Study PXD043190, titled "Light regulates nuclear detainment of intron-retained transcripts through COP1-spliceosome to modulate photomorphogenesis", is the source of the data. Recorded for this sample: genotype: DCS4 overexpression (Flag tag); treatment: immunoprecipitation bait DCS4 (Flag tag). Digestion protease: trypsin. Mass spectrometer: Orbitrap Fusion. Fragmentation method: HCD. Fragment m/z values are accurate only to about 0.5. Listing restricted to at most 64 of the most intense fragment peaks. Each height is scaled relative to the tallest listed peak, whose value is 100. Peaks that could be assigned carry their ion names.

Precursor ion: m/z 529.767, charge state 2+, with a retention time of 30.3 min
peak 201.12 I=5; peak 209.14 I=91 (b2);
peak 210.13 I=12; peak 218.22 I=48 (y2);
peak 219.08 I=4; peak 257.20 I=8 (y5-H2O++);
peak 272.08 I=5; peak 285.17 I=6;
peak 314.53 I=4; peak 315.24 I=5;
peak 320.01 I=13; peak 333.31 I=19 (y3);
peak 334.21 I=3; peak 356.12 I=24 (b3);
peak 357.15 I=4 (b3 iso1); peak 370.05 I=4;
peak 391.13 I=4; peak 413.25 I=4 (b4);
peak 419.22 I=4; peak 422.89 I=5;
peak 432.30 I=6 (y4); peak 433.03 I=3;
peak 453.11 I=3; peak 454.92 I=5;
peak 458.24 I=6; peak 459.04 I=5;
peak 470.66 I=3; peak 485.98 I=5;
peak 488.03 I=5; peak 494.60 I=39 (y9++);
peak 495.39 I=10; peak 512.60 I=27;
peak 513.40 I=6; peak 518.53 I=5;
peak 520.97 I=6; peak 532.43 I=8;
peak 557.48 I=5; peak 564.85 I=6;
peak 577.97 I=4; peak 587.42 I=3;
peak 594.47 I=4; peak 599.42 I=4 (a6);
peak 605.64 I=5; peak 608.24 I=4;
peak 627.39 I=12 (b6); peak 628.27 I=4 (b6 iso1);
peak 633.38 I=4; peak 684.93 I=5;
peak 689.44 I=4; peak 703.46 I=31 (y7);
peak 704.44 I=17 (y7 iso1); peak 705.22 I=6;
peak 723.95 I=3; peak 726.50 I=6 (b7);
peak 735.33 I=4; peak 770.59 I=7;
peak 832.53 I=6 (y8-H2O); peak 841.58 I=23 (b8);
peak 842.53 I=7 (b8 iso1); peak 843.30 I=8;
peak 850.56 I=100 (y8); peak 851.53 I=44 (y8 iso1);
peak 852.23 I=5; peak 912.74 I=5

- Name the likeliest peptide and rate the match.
  #1 AHFGDVVDAK | very strong

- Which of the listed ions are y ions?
  y2, y3, y4, y7, y8 and y9.